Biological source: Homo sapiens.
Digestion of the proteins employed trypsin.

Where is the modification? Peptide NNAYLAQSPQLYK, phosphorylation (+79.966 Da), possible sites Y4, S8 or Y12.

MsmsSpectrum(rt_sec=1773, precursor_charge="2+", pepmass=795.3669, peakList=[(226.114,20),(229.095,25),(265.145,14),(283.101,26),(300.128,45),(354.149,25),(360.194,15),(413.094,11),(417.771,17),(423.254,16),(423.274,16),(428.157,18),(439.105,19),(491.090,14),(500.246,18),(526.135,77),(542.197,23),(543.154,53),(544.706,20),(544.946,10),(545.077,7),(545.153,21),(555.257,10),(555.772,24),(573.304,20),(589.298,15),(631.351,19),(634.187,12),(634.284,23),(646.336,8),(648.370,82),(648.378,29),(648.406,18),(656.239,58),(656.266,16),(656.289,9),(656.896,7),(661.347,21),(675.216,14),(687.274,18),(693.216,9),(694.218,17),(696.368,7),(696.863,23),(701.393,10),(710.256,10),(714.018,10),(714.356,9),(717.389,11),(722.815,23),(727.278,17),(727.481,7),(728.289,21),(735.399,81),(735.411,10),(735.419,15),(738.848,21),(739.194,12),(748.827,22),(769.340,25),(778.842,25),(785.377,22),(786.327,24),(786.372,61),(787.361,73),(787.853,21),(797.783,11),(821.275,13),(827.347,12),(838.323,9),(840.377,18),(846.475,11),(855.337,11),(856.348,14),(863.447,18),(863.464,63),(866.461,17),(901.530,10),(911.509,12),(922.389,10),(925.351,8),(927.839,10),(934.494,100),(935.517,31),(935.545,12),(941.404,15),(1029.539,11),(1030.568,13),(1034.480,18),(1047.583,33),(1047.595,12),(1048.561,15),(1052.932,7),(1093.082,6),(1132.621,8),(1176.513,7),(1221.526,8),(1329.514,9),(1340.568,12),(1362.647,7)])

Judged by y_6 at 735.399, y_7 at 863.464 and y_8 at 934.494, the fit is to Y4 and not to S8. A fit to y_5 at 648.370, y_6 at 735.399 and y_8 at 934.494 is obtained with Y4 and not with Y12. The modification sits at Y4, so the peptide is NNAY(+79.97)LAQSPQLYK.

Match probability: 0.90
Ion assignments: 229.10 is b_2; 283.10 is b_3-NH3; 300.13 is b_3; 423.25 is y_3; 428.16 is int(AY(+79.97)L); 526.14 is b_4-NH3; 542.20 is int(NAY(+79.97)L); 543.15 is b_4; 631.35 is y_5-NH3; 648.37 is y_5; 656.24 is b_5; 710.26 is b_6-NH3; 717.39 is y_6-H2O; 727.28 is b_6; 735.40 is y_6; 786.37 is precursor-H2O^2; 838.32 is b_7-NH3; 855.34 is b_7; 863.46 is y_7; 925.35 is b_8-NH3; 934.49 is y_8; 1030.57 is y_9-NH3; 1047.58 is y_9